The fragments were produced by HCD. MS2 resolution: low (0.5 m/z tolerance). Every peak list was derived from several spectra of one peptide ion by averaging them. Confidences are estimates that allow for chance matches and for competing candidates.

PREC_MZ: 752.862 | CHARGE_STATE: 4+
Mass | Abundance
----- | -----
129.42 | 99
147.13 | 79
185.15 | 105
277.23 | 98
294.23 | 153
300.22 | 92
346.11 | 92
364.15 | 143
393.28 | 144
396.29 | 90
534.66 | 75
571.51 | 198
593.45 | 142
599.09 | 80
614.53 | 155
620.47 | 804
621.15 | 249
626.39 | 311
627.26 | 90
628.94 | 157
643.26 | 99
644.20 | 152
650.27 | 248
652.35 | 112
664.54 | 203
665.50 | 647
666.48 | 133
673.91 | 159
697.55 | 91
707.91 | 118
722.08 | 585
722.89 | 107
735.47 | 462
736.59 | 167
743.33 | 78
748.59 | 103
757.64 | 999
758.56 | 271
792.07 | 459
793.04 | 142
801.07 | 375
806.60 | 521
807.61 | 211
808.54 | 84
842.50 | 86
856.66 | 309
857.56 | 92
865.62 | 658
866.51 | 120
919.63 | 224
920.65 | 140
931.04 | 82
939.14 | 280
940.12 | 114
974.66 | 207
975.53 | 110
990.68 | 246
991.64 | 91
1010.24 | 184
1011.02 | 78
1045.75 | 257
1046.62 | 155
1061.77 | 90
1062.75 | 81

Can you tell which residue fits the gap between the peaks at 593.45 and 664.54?
gap=71.09; residue=alanine (A); residue mass=71.04

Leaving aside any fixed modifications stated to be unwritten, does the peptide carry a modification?
Yes, record carbamidomethylation on C6, carbamidomethylation on C9 and oxidation on M16.

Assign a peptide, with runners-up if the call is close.
* RPVTEC[Carbamidomethyl]HSC[Carbamidomethyl]SDLASEM[Oxidation]AAALAAASIVFK (0.99)

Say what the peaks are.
{"y1": 147.13, "y2-17": 277.23, "y2": 294.23, "y3": 393.28, "b14(3+)": 534.66, "y5": 593.45, "b16(3+)": 626.39, "y6": 664.54, "b11(2+)": 665.50, "b12(2+)": 722.08, "y7": 735.47, "y7 13C": 736.59, "b6": 743.33, "b13(2+)": 757.64, "b14-18(2+)": 792.07, "b14(2+)": 801.07, "y8": 806.60, "y8 13C": 807.61, "b15-18(2+)": 856.66, "b15(2+)": 865.62, "y9": 919.63, "y9 13C": 920.65, "b16(2+)": 939.14, "b17(2+)": 974.66, "y10": 990.68, "y10 13C": 991.64, "b18(2+)": 1010.24, "b19(2+)": 1045.75, "y11": 1061.77}

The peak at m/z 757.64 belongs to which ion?
The signal at m/z 757.64 corresponds to b13(2+), namely the first 13 residues (RPVTECHSCSDLA), charge 2+.

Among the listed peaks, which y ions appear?
y1, y2, y3, y5, y6, y7, y8, y9, y10 and y11.

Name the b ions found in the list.
b6, b11, b12, b13, b14, b15, b16, b17, b18 and b19.

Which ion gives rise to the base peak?
Peak at m/z 757.64, assigned b13(2+): the first 13 residues (RPVTECHSCSDLA), charge 2+.